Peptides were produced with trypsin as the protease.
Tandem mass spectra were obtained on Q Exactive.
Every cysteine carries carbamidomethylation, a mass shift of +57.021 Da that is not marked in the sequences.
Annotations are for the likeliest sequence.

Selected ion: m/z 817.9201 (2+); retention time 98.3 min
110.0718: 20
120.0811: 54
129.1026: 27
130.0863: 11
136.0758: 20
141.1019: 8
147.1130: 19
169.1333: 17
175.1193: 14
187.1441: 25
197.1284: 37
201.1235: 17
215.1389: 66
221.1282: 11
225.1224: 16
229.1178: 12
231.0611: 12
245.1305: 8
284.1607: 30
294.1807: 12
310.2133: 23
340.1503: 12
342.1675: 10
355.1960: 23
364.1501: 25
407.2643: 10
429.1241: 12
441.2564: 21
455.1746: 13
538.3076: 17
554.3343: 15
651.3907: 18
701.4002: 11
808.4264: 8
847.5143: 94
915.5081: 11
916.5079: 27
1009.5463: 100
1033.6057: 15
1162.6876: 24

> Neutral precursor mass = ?
It is 1633.826 Da, since (m/z − 1.00728) × 2 gives that value.

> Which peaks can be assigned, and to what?
y1 (147.1130), y2 (294.1807), y3 (407.2643), y4 (538.3076), y5 (651.3907), y7 (847.5143), y9 (1033.6057), y1-H2O (129.1026), y1-NH3 (130.0863), b2-H2O (225.1224), b3-H2O (340.1503), b4-H2O (455.1746), a2 (215.1389), internal-SVP (284.1607), internal-PVL (310.2133), internal-PVLM (441.2564), internal-PVLML (554.3343), imm F (120.0811)

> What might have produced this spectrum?
EIDDESVPVLMLFK (prob. 0.99)